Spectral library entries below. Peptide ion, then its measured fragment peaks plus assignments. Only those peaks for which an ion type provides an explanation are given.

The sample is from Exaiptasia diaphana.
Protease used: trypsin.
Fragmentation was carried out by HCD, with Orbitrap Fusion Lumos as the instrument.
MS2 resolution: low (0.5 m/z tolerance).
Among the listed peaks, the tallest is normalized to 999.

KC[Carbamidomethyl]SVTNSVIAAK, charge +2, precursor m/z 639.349
1150.4 / 247 "y11 isotope"; 1149.4 / 351 "y11"; 989.4 / 543 "y10 or b9"; 902.4 / 154 "y9"; 876.3 / 230 "b8"; 804.3 / 157 "y8 isotope"; 803.3 / 240 "y8"; 630.5 / 398 "prec-H2O²⁺"; 588.3 / 149 "y6"; 576.3 / 167 "b5"
575.3 / 179 "y11²⁺"; 558.3 / 132 "b5-H2O"; 402.2 / 159 "y4"; 289.1 / 393 "y3 or b2"; 272.1 / 150 "b2-NH3 or y3-NH3"; 218.1 / 252 "y2"; 201.1 / 132 "y2-NH3"; 147.1 / 338 "y1"; 129.1 / 999 "y1-H2O"
Confidence in the match: very strong

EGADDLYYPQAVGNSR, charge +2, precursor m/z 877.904
1267.5 / 45 "y11"; 1155.4 / 219 "y10 isotope"; 1154.4 / 376 "y10"; 992.4 / 245 "y9 isotope"; 991.4 / 559 "y9"; 829.4 / 381 "y8 isotope"; 828.3 / 999 "y8"; 811.4 / 77 "y8-NH3"; 746.2 / 48 "b7-H2O"; 731.3 / 58 "y7"
603.3 / 80 "y6"; 583.2 / 95 "b6-H2O"; 573.2 / 51 "a6"; 532.2 / 81 "y5"; 488.1 / 62 "b5"; 470.1 / 204 "b5-H2O"; 434.1 / 44 "y4 isotope"; 433.1 / 136 "y4"; 373.0 / 74 "b4"; 355.0 / 57 "b4-H2O"
258.1 / 46 "b3"; 244.1 / 45 "y2-H2O"; 187.1 / 53 "b2"; 175.1 / 74 "y1"; 136.0 / 97 "Y immonium"
Confidence in the match: very strong